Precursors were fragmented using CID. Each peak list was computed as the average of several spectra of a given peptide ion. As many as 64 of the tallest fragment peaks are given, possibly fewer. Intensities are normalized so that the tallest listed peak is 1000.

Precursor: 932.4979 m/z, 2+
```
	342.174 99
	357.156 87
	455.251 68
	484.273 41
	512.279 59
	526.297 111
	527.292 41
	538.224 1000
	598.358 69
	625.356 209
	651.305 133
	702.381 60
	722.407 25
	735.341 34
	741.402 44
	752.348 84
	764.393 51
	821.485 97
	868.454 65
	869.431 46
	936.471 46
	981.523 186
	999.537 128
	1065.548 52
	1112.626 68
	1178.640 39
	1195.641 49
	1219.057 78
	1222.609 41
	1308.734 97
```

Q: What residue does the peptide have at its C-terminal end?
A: Tyrosine, written Y.

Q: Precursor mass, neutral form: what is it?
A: 1862.981 Da, calculated as (m/z − 1.00728) × 2.

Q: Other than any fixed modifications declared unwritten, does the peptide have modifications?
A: No, there is none to report.

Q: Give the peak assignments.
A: 538.224 y4, 651.305 y5, 752.348 y6, 1065.548 y9, 342.174 b3, 455.251 b4, 526.297 b5, 625.356 b6, 999.537 b10, 1112.626 b11, 735.341 y6-NH3, 1222.609 y11-NH3, 868.454 b9-H2O, 869.431 b9-NH3, 981.523 b10-H2O, 1195.641 b12-H2O, 1308.734 b13-H2O, 357.156 internal-PQM, 527.292 b5 isotope

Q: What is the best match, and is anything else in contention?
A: NNILAVSSSLITLPQMY (high)